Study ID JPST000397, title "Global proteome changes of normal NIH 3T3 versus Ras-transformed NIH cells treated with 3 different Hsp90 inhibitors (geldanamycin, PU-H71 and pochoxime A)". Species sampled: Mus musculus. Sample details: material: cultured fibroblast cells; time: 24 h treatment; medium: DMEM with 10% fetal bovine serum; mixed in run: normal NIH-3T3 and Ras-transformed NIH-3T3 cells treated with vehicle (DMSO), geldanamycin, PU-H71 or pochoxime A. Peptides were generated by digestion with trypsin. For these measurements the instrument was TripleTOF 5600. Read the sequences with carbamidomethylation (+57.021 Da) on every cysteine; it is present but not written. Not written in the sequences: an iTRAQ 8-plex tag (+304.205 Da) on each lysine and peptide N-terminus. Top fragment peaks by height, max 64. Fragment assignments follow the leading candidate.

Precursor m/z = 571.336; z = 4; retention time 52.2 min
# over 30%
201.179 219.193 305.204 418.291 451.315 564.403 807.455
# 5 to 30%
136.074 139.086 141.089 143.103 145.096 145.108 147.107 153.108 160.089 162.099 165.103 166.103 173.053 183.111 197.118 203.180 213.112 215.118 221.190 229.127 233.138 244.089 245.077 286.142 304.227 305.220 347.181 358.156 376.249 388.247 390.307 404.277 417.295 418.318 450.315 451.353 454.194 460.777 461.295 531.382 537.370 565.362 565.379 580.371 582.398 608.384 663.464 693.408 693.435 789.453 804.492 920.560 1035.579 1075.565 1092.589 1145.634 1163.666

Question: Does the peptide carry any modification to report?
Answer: No, nothing to report.

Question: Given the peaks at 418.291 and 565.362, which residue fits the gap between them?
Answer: The distance between the peaks is 147.071, which fits the residue mass of phenylalanine (F), 147.068.

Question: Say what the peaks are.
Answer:
- internal DGA, 244.09
- internal LDE, 358.16
- a(1), 390.31
- b(1), 418.29
- y(1), 451.32
- a(2), 537.37
- y(2), 564.40
- b(2), 565.36
- y(3), 663.46
- b(3), 693.44
- b(4)-H2O, 789.45
- b(4), 807.46
- b(5), 920.56
- b(6), 1035.58
- b(7)-NH3, 1075.57
- b(7), 1092.59
- b(8)-H2O, 1145.63

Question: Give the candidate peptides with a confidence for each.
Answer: IFQNLDGALDEVVLK (confidence 99%)

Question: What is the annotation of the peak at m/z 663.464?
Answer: At m/z 663.464 the ion is y(3), which denotes the last 3 residues (VLK), charge 1+.

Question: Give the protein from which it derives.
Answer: Procollagen-lysine,2-oxoglutarate 5-dioxygenase 1 (Plod1, Q9R0E2), residues 207 to 221 (not unique: other genes encoding it, 1).

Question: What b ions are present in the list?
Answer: b1, b2, b3, b4, b5, b6 and b7.